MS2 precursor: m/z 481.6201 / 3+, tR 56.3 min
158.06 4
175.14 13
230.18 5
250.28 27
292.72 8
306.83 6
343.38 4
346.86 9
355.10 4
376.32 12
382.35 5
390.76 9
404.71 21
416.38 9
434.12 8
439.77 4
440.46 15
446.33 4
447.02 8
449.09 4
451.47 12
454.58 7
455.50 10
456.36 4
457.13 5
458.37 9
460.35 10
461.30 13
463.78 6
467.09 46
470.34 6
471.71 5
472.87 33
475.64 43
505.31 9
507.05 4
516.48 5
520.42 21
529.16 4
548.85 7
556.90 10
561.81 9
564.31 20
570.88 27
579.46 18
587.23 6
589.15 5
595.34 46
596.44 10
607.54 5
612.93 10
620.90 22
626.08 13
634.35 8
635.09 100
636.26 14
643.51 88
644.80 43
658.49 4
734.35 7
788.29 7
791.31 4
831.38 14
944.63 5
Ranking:
- [TMT6plex]-LRLPVAC[Carbamidomethyl]TQR (secure)
Mods: a TMT 6/10/11-plex tag on the N-terminus and carbamidomethylation on C7; Elemental formula: C59[13C]4H112N19[15N]O16S; Calculated mass: 1441.8390 Da; Precursor mass error: -0.4 ppm; Share of listed intensity explained: 48%; Bond coverage: 9 of 9; Protein's organism: Mus musculus; Residues whose order the peaks leave open: none
Fragment ions:
* 635.09 = b9++
* 595.34 = b3-NH3
* 475.64 = p-H2O+++
* 472.87 = y8++
* 250.28 = b2++
* 570.88 = b8++
* 520.42 = b7++
* 404.71 = b5++
* 564.31 = y4
* 440.46 = b6++
* 831.38 = y7
* 175.14 = y1
* 626.08 = b9-H2O++
* 596.44 = b3-NH3 isotope
* 561.81 = b8-H2O++
* 416.38 = y7++
* 734.35 = y6
* 306.83 = b3++
* 944.63 = y8
* 343.38 = b1
* 158.06 = y1-NH3

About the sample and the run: Sample: Mus musculus. The digest was prepared with trypsin. Which fragmentation method? CID. Fragment masses are of low resolution, good to about 0.5 m/z.